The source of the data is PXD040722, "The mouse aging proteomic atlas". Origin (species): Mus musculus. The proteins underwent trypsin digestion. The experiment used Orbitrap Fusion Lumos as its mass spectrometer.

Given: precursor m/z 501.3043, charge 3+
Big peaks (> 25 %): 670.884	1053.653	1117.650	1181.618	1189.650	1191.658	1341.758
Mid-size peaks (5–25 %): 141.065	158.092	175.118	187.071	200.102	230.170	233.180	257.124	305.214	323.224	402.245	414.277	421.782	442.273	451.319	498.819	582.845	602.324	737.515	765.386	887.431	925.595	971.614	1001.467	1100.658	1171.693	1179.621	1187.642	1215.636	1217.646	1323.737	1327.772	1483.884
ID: [+304.2071]-K[+304.2071]YAEAVGR
Reliability: 99%
Alternatives: -
Precursor mass error: +0.1 ppm | Cleavages seen: 6 of 7 | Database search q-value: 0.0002
Peaks accounted for: y1-NH3 158.09, y1 175.12, whole tag 305.21, y4 402.25, y6 602.32, b1 737.52, y7 765.39, b3 971.61, b4 1100.66, b5 1171.69, b7 1327.77